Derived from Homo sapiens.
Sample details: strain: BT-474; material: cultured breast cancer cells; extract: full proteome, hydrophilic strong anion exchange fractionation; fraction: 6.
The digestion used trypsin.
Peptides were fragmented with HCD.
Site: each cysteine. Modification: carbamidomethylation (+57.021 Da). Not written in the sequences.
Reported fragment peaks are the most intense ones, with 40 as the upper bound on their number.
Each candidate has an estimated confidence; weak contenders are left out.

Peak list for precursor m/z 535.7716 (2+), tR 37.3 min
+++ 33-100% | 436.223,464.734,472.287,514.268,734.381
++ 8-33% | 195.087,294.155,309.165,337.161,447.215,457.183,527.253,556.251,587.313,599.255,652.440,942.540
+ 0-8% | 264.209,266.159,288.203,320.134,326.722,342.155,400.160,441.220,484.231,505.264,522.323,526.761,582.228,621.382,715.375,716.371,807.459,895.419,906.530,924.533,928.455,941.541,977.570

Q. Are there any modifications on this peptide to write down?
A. Yes. To report: carbamylation on the N-terminus.

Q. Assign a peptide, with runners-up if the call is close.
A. [Carbamyl]-VGHFDPVTR
Est. probability: 99%
Other possibilities: none in contention

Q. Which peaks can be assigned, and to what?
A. 195.087 (internal GH), 309.165 (a3), 337.161 (b3), 342.155 (internal GHF), 400.160 (internal HFD), 436.223 (y7^2), 457.183 (internal GHFD), 464.734 (y8^2), 472.287 (y4), 484.231 (b4), 526.761 (precursor-H2O^2), 527.253 (precursor-NH3^2), 587.313 (y5), 599.255 (b5), 716.371 (y6-H2O), 734.381 (y6), 928.455 (y8)